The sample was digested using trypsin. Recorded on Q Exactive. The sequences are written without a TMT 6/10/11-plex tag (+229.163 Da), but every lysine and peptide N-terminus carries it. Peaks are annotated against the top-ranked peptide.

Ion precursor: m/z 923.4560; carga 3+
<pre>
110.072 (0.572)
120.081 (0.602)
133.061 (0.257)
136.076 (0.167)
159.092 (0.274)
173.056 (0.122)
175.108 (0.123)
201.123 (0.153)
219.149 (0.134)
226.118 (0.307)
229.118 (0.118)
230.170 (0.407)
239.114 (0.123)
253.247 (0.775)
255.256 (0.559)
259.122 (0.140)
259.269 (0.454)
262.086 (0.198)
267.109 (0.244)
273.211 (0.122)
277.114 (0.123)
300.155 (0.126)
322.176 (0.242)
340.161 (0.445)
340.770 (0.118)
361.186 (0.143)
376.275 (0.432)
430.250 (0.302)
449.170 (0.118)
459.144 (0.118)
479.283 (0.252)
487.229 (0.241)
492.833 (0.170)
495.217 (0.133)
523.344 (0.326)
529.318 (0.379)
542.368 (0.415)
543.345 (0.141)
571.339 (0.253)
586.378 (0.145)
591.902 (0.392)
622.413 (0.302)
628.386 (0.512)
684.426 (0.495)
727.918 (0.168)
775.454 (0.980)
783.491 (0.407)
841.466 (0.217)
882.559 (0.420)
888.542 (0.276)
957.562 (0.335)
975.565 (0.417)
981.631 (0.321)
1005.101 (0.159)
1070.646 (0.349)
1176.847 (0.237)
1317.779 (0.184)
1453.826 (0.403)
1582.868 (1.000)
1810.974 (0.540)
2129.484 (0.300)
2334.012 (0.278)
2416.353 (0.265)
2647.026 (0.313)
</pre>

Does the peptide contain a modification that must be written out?
Yes, it has oxidation on M18.

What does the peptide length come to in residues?
22 residues.

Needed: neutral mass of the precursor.
2767.346 Da, which is the difference m/z − 1.00728 multiplied by 3.

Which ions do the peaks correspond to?
1582.87: b12
775.45: b5
120.08: F immonium
110.07: H immonium
1810.97: b14
628.39: b4
975.57: b7
230.17: whole tag
1453.83: b11
529.32: b3
1070.65: b8-H2O
957.56: b7-H2O
430.25: b2
888.54: b6
159.09: W immonium
133.06: y1
841.47: b13 2+
495.22: VEHE internal
277.11: y3
273.21: a1
173.06: y2-NH3

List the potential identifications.
* AEVVFLSIVEHEVEFWNM[Oxidation]SSGN, secure

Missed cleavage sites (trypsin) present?
None were missed.

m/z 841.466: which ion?
The ion b13 2+ accounts for m/z 841.466: the first 13 residues (AEVVFLSIVEHEV), charge 2+.

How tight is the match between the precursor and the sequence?
Error +3.4 ppm vs. calculated m/z 923.4528.